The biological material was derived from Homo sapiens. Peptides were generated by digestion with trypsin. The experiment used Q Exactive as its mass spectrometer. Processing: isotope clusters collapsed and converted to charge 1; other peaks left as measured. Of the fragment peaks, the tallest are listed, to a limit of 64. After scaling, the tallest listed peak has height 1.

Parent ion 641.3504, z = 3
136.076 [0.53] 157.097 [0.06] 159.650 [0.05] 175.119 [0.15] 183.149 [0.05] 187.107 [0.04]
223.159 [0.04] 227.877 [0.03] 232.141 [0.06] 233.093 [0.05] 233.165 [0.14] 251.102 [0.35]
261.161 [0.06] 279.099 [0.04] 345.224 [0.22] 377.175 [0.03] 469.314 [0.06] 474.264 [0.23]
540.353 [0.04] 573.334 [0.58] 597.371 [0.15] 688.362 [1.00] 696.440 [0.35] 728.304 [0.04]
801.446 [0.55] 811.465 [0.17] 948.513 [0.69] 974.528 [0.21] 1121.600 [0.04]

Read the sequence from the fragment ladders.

The neutral mass of the precursor (m/z 641.3504, 3+) is 1921.029 Da.

y series, reading in from the C-terminus, initial value water plus a proton (19.018):
y1 175.119: +156.101 = R
y2 232.141: +57.022 = G
y3 345.224: +113.083 = L/I
y4 474.264: +129.040 = E
y5 573.334: +99.070 = V
y6 688.362: +115.028 = D
y7 801.446: +113.084 = L/I
y8 948.513: +147.067 = F
Taking the last y ion from MH+ leaves 973.52 = a gap of unknown composition

b series, reading in from the N-terminus, initial value a proton (1.007):
b 469.314: +468.307 = a gap of unknown composition
b 540.353: +71.039 = A
b 597.371: +57.018 = G
b 696.440: +99.069 = V
b 811.465: +115.025 = a gap consistent with D
b 974.528: +163.063 = Y
b 1121.600: +147.072 = F

These singly charged ions give only part of the sequence: <gap 468.307>AGV<gap 115.025>YFLDVELGR. L stands for leucine or isoleucine, which have the same mass.

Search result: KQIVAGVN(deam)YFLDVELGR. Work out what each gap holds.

- KQIV: calculated 468.306, observed 468.307
- N(deam): calculated 115.027, observed 115.025
The whole peptide comes to 1921.031 Da, against 1921.029 measured.

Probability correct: 99%
Fragment matches:
175.119: y1+
232.141: y2+
345.224: y3+
474.264: y4+
573.334: y5+
688.362: y6+
801.446: y7+
948.513: y8+
469.314: b4+
540.353: b5+
597.371: b6+
696.440: b7+
811.465: b8+
974.528: b9+
1121.600: b10+
157.097: internal-GV
233.165: internal-FL-CO
251.102: internal-N(deam)Y-CO
261.161: internal-FL
279.099: internal-N(deam)Y
136.076: imm(Y)